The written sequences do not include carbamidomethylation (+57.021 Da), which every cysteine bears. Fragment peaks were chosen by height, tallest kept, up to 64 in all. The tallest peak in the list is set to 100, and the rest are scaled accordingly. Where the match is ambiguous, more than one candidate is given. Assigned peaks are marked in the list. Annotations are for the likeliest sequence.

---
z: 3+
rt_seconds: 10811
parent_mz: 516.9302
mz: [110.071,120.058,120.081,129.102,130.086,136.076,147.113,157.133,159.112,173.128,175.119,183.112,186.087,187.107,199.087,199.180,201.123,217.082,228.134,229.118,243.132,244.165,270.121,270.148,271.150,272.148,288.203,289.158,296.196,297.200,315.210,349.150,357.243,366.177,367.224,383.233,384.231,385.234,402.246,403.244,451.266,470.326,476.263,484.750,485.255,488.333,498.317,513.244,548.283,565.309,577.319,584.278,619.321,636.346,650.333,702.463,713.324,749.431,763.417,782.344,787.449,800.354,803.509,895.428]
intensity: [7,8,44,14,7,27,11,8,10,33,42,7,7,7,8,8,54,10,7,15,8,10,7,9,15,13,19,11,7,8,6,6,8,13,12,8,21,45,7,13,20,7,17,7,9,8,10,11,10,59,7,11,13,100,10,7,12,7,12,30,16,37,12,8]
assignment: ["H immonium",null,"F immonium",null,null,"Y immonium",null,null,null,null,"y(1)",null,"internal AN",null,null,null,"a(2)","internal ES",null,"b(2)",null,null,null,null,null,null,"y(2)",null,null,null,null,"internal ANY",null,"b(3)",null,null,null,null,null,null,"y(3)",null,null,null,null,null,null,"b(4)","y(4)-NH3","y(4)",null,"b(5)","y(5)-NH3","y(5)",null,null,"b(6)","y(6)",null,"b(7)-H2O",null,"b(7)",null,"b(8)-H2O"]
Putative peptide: LDHFAESIANYLR (confidence 0.99)
PTMs: none
Calculated mass: 1547.7732 Da
Precursor error: -2.9 ppm
Backbone bonds with an ion: 11 of 12
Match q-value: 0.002
Specificity: one end was not made by the enzyme
Order not shown by the fragments: L1-D2

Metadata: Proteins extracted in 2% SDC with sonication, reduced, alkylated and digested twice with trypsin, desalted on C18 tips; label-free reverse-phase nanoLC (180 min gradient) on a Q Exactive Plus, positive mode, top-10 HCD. The sample: organism: Synechococcus; treatment: cyanophage infection. Cleaved with trypsin. Fragment ions were generated by HCD.